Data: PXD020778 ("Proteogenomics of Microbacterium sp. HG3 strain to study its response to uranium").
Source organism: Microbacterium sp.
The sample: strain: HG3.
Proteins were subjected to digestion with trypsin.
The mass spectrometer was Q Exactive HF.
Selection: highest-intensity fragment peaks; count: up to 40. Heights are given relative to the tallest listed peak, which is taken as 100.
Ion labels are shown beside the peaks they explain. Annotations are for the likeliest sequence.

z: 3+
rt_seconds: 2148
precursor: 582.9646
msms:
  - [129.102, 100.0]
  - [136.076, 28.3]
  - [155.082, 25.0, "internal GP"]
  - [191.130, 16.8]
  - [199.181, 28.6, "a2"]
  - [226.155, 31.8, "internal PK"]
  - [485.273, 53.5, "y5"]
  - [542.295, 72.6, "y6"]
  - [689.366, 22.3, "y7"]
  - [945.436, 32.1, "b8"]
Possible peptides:
- LLHEHGEELFGPPKGS [very likely, 90%]
PTMs: none | Molecular formula: C79H119N21O24 | Calculated monoisotopic mass: 1745.8737 Da | Error: -1.0 ppm | Matched intensity: 65% | Cleavages seen: 4 of 15 | Order not shown by the fragments: L1-E8, P12-S16